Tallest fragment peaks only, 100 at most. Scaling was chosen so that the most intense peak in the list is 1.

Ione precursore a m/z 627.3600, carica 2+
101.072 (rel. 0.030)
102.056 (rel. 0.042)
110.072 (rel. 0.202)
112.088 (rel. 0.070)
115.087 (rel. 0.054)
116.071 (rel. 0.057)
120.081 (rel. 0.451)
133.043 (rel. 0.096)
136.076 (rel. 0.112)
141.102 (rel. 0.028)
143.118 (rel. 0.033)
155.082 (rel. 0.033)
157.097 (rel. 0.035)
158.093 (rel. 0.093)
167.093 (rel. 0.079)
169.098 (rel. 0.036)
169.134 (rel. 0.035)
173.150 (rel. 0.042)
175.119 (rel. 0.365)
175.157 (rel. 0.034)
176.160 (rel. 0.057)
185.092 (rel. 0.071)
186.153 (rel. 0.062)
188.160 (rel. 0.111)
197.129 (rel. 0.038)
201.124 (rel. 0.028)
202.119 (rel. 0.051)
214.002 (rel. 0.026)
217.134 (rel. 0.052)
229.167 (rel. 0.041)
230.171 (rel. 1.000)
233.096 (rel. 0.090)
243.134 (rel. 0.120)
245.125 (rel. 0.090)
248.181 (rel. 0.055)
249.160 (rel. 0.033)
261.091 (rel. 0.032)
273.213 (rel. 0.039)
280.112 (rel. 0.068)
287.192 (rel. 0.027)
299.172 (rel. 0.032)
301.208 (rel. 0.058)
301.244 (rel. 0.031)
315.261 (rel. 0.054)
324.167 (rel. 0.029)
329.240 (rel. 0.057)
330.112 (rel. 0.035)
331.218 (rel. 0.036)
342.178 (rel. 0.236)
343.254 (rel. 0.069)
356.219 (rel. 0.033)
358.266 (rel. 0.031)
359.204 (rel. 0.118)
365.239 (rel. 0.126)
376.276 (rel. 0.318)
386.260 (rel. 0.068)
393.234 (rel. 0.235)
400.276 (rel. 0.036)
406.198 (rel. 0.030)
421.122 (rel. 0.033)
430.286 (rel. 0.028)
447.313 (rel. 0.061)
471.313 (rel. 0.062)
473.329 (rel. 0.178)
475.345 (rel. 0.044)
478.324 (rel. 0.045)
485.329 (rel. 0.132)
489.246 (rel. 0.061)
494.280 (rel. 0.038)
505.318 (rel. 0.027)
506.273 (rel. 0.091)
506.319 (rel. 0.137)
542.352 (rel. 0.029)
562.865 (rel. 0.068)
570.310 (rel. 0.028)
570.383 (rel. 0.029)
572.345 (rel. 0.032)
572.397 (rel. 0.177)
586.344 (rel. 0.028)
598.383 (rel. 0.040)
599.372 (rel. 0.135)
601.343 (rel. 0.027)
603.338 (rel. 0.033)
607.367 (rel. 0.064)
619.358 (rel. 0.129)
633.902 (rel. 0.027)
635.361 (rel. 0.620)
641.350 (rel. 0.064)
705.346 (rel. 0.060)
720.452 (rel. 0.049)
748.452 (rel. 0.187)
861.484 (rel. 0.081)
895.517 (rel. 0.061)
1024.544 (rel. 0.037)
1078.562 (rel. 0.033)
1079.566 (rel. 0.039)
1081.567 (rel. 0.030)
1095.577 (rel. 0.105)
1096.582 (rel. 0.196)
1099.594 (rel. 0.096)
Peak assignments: y1 175.119; y3 359.204; y4 506.273; y5 619.358; y7 861.484; b1 393.234; b2 506.319; b3 635.361; b4 748.452; b5 895.517; y1-NH3 158.093; y2-NH3 245.125; y3-NH3 342.178; y4-NH3 489.246; y5-H2O 601.343; a1 365.239; a2 478.324; a3 607.367; a4 720.452; int IEI 356.219; immonium E 102.056; immonium R-NH3 112.088; immonium F 120.081; immonium Y 136.076; whole tag 230.171
Call: [+229.1629]-YIEIFPSR (high, 99%)
Monoisotopic mass: 1252.7019 Da
Matched intensity: 50%
Backbone bonds with an ion: 6 of 7
From protein: G-rich sequence factor 1 (Grsf1, Q8C5Q4)
Protein positions: 317-324
Precursor neutral mass: 1252.705 Da
Residues whose order the peaks leave open: P6-S7

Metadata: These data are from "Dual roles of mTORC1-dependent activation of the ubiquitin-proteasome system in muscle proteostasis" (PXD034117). Source species: Mus musculus. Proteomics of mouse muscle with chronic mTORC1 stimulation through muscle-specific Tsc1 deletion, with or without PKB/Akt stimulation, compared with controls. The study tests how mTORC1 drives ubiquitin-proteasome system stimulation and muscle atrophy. Recorded for this sample: material: skeletal muscle. Enzyme: trypsin. Instrument used: Q Exactive HF.